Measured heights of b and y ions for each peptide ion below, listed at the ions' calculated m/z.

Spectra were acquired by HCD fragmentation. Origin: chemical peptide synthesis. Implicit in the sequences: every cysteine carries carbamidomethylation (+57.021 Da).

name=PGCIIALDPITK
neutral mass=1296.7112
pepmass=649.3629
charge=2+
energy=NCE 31
m/z	abundance (%)	assignment
147.113	43	y1
155.081	23	b2
248.160	45	y2
315.112	97	b3
361.245	4	y3
428.196	42	b4
458.297	100	y4
492.310	13	y9^2
541.280	24	b5
573.324	22	y5
612.317	17	b6
686.408	16	y6
725.401	6	b7
757.445	45	y7
840.428	9	b8
870.529	62	y8
983.614	15	y9
1143.644	3	y10
1151.613	2	b11
1200.666	11	y11

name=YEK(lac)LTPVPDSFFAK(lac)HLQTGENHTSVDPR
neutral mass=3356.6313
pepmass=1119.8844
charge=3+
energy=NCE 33
m/z	abundance (%)	assignment
175.119	12	y1
272.172	100	y2
293.113	2	b2
493.229	29	b3
573.299	1	y5
606.313	3	b4
674.347	2	y6
707.361	2	b5
925.449	3	y8
1115.562	2	b9
1122.046	2	y19^2
1212.560	2	y11
1228.085	7	y21^2
1277.620	1	y22^2
1326.146	6	y23^2
1340.619	2	y12
1376.670	2	y24^2
1453.703	3	y13
1590.762	4	y14
1790.878	1	y15
1861.915	1	y16

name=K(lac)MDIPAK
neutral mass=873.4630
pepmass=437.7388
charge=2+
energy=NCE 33
m/z	abundance (%)	assignment
147.113	36	y1
218.150	23	y2
315.203	100	y3
332.164	13	b2
428.287	16	y4
447.191	43	b3
543.314	18	y5
560.275	8	b4
674.354	16	y6

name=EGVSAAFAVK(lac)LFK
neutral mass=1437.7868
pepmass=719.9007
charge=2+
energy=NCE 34
m/z	abundance (%)	assignment
147.113	26	y1
187.071	99	b2
286.140	23	b3
294.181	28	y2
373.172	6	b4
407.265	40	y3
462.781	5	y7^2
515.246	4	b6
607.381	62	y4
706.450	42	y5
733.352	5	b8
777.487	68	y6
924.555	100	y7
995.592	94	y8
1066.630	36	y9
1153.662	78	y10

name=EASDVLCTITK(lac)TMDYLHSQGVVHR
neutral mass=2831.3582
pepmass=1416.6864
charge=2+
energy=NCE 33
m/z	abundance (%)	assignment
175.119	100	y1
201.087	18	b2
288.119	20	b3
312.178	68	y2

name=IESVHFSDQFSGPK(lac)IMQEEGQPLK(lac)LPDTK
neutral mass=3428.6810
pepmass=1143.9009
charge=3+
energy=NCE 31
m/z	abundance (%)	assignment
147.113	6	y1
182.097	1	y3^2
243.134	5	b2
248.160	37	y2
330.166	1	b3
357.184	1	b6^2
363.187	5	y3
429.234	3	b4
460.240	100	y4
492.292	6	y8^2
556.322	3	y9^2
566.293	5	b5
573.324	43	y5
649.354	2	y11^2
713.362	7	b6
716.331	3	b13^2
800.394	6	b7
816.389	10	b14^2
843.424	1	y14^2
872.931	4	b15^2
886.524	2	y7
915.421	5	b8
938.451	2	b16^2
983.577	41	y8
1002.480	4	b17^2
1043.479	7	b9
1048.551	3	y17^2
1067.001	1	b18^2
1077.062	1	y18^2
1120.578	1	y19^2
1160.034	1	b20^2
1168.657	19	y10
1190.548	11	b10
1224.063	4	b21^2
1272.589	1	b22^2
1277.580	8	b11
1297.700	7	y11
1334.601	8	b12
1426.742	5	y12
1429.189	1	b24^2
1501.234	1	y25^2
1554.801	1	y13
1685.841	4	y14
1744.854	4	b15
1798.926	1	y15
1875.895	3	b16

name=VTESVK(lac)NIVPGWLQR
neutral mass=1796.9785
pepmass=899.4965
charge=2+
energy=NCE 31
m/z	abundance (%)	assignment
175.119	10	y1
201.123	8	b2
303.178	3	y2
330.166	2	b3
416.262	7	y3
417.198	8	b4
428.245	9	y7^2
516.266	6	b5
602.341	1	y4
659.362	2	y5
716.383	4	b6
756.415	100	y6
799.438	1	y13^2
830.425	5	b7
849.962	1	y14^2
855.484	38	y7
943.509	7	b8
968.568	10	y8
1042.578	1	b9
1082.611	24	y9
1282.727	21	y10
1381.795	4	y11
1468.827	4	y12
1597.870	1	y13

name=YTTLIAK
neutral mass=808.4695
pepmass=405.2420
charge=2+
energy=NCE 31
m/z	abundance (%)	assignment
147.113	40	y1
218.150	62	y2
222.663	1	y4^2
265.118	29	b2
273.186	2	y5^2
323.710	1	y6^2
331.234	37	y3
366.166	2	b3
444.318	23	y4
479.250	2	b4
545.366	100	y5
592.334	1	b5
646.413	100	y6

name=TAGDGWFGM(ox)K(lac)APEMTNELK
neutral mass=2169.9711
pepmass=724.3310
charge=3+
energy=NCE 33
m/z	abundance (%)	assignment
147.113	22	y1
173.092	6	b2
260.197	6	y2
368.189	2	y6^2
432.710	5	y7^2
735.371	73	y6
864.413	100	y7

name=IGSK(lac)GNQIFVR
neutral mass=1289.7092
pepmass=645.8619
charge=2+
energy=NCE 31
m/z	abundance (%)	assignment
171.113	11	b2
175.119	54	y1
258.145	33	b3
274.187	18	y2
379.196	1	b7^2
421.256	38	y3
458.261	2	b4
515.282	1	b5
517.293	13	y8^2
534.340	19	y4
560.809	6	y9^2
662.398	16	y5
757.384	4	b7
776.441	8	y6
833.463	100	y7
870.468	1	b8
1033.579	8	y8
1116.605	2	b10
1120.611	8	y9
1177.632	28	y10